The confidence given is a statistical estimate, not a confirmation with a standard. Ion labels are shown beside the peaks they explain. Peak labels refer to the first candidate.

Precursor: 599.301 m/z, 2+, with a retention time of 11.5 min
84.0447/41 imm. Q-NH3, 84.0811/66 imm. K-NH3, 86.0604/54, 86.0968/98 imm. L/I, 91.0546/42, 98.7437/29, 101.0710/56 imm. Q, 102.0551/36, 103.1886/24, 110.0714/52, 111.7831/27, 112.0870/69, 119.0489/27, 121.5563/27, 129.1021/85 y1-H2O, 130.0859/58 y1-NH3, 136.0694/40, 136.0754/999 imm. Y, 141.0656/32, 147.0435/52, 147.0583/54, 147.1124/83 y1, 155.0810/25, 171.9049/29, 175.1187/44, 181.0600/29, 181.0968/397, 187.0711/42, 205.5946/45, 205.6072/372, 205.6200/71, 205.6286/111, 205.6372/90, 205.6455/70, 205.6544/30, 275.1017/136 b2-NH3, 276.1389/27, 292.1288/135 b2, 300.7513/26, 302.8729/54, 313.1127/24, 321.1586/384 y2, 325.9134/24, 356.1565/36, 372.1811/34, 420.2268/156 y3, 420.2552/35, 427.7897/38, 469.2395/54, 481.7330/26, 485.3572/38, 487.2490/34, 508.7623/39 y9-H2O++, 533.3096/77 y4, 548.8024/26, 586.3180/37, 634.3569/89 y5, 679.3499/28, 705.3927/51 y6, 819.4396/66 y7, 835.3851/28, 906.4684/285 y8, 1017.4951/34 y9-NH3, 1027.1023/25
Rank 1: YQSNATLVC[Propionamide]K - 0.90
Calculated mass: 1196.5860 Da | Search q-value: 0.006 | Organism: Mus musculus | Order not shown by the fragments: Y1-Q2

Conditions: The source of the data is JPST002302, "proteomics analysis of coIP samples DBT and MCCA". The sample analysed here came from Mus musculus. The proteins were cleaved with trypsin. The mass spectrometer used was Q Exactive, with HCD as the fragmentation method.